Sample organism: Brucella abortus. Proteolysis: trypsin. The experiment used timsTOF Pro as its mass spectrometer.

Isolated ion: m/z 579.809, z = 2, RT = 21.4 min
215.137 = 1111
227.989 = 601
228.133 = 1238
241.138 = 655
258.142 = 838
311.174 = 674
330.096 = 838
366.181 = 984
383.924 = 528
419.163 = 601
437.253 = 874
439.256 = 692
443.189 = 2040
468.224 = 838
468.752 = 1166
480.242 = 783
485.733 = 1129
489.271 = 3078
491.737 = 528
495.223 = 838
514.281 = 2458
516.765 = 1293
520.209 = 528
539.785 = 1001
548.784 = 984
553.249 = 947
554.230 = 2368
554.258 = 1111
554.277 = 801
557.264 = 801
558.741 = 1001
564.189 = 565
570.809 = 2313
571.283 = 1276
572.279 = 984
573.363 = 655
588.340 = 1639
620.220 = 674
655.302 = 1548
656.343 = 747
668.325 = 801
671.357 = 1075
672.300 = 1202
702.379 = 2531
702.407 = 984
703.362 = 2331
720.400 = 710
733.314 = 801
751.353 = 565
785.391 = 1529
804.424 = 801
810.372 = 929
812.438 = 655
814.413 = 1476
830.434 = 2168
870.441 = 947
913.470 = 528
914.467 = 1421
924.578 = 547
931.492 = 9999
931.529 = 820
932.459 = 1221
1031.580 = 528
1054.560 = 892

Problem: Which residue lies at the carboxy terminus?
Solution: Lysine [K].

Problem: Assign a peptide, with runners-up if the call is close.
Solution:
1. NLTQNVNDLK (99%)

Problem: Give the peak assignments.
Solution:
ion	m/z
y4	489.271
y5	588.340
y6	702.379
y7	830.434
y8	931.492
b2	228.133
b5	571.283
y7-H2O	812.438
y8-H2O	913.470
y8-NH3	914.467
y9-NH3 2+	514.281
b3-H2O	311.174
b5-NH3	554.258
parent-H2O 2+	570.809
int. NVND	443.189

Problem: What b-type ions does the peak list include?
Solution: b2 and b5.

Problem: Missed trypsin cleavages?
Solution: There are none.

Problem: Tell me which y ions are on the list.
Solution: y4, y5, y6, y7 and y8.

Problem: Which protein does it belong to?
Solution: Hydantoinase/oxoprolinase family protein (BruAb2_0548, Q578G9), residues 871 to 880.